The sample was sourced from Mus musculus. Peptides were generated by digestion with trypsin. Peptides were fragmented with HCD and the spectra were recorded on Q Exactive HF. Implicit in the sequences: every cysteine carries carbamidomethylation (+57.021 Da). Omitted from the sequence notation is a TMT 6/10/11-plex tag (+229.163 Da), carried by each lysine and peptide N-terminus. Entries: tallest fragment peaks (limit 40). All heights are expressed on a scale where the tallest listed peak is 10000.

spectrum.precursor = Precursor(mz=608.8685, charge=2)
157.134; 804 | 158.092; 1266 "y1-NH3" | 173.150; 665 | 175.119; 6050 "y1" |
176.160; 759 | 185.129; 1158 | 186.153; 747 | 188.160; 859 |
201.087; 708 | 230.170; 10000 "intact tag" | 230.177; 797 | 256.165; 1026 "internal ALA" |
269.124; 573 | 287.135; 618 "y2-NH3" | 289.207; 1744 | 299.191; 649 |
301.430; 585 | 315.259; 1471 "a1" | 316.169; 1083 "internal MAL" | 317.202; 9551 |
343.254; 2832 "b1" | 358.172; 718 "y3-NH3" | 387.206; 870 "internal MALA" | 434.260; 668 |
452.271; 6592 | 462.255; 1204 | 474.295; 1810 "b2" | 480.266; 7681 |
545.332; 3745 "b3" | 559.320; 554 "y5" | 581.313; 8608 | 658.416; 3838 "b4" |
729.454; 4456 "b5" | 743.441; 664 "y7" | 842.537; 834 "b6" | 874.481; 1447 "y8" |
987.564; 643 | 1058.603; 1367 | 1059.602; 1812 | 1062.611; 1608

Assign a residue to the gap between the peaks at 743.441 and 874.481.
The difference is 131.040, which corresponds to methionine (M), residue mass 131.040.

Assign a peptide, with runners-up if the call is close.
1. LMALALAER (99%)

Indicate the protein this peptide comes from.
Rho GTPase-activating protein 33 (Arhgap33, Q80YF9), residues 919 to 927.